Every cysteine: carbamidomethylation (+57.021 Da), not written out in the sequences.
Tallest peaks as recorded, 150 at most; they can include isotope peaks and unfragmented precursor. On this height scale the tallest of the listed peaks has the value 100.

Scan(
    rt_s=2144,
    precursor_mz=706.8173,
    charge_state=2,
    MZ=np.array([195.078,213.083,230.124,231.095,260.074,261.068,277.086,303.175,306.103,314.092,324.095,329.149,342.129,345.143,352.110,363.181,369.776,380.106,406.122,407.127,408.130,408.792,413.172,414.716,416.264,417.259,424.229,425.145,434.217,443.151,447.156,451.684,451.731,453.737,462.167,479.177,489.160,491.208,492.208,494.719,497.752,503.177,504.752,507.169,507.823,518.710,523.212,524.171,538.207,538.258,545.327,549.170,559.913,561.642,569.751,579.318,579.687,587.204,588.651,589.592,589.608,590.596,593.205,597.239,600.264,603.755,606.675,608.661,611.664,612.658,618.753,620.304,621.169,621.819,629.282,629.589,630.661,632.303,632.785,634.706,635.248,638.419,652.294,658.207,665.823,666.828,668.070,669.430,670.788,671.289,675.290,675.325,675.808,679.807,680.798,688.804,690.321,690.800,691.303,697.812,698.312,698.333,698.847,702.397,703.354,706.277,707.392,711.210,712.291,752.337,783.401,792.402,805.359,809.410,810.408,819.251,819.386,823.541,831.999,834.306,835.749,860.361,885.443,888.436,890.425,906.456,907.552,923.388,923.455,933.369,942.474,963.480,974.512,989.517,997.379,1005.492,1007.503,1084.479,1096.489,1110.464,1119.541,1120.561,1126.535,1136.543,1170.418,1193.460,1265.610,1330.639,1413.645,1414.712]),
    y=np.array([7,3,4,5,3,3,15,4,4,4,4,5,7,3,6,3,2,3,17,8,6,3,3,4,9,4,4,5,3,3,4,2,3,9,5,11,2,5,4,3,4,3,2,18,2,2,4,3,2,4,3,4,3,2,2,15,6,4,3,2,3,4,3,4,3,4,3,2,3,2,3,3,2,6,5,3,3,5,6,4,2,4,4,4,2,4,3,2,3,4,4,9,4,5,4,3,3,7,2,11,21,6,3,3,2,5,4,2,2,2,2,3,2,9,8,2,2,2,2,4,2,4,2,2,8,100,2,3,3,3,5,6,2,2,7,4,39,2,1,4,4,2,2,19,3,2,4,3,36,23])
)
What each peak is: y2 +QR (303.175); y3 +L (416.264); y4 +Y (579.318); y6 +TE (809.410); y7 +P (906.456); y7++ (453.737); y8 +T (1007.503); y9 +E (1136.543); y10 +E (1265.610); b2 +M[Oxidation]E (277.086); b3 +E (406.122); b4 +T (507.169); b7 +PTE (834.306); b8 +Y (997.379); b9 +L (1110.464); y7-H2O (888.436); y8-H2O (989.517); y9-NH3 (1119.541); b3-CH4SO (342.129); b4-H2O (489.160); a4 (479.177); parent-H2O++ (697.812); parent-NH3++ (698.312); internal ET (231.095); internal PTEY (491.208); b3 13C (407.127); y6 13C (810.408)
Leading candidate: M[Oxidation]EETPTEYLQR (high, 99%)
PTMs: oxidation on M1; Formula: C59H93N15O23S; Theoretical neutral mass: 1411.6289 Da; Error: -6.3 ppm; Matched intensity: 44%; Bond coverage: 8 of 10; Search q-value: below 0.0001; Protein: ATP-binding cassette sub-family F member 1 (ABCF1, A0A3Q1NB13); Protein positions: 704-714; Species: Bos taurus; Observed mass: 1411.620 Da; Residues the ladder does not order: T6-E7, Q10-R11

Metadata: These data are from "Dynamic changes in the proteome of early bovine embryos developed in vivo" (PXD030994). The sample was prepared from Bos taurus. Protein cleavage by trypsin. Instrument = timsTOF Pro.